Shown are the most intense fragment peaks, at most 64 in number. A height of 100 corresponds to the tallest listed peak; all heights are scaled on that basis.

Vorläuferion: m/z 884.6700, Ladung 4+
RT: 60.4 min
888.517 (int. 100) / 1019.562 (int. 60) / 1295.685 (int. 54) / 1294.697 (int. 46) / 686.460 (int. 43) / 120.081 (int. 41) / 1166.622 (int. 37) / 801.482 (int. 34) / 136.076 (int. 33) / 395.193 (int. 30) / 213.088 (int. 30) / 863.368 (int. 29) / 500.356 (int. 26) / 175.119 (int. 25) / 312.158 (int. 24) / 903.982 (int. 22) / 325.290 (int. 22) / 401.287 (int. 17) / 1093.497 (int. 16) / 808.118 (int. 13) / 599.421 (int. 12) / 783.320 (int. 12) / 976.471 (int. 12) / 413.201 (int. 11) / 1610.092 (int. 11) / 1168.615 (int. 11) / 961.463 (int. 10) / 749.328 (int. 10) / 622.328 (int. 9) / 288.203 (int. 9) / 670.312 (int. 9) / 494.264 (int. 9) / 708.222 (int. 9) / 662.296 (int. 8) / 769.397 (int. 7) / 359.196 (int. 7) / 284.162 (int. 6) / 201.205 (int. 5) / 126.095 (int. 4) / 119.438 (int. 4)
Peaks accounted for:
- 175.12: y1 +R
- 288.20: y2 +L
- 401.29: y3 +L
- 500.36: y4 +V
- 599.42: y5 +V
- 686.46: y6 +S
- 801.48: y7 +D
- 888.52: y8 +S
- 1019.56: y9 +M
- 1166.62: y10 +F
- 1294.70: y12 +GA
- 1093.50: b11
- 213.09: internal-PD
- 312.16: internal-PDV
- 413.20: internal-PDVT
- 120.08: immonium F
- 136.08: immonium Y
Proposed sequence: MFGQSISGGIDMDGNGYPDVTVGAFMSDSVVLLR, highly likely, 90%
Formula: C153H239N39O51S3
Monoisotopic mass: 3534.6469 Da
Precursor error: +1.1 ppm
Cleavages seen: 12 of 33
Protein: Integrin alpha-9 (ITGA9, Q13797)

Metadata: The sample was prepared from Homo sapiens. The sample was digested using trypsin. The experiment used HCD for fragmentation.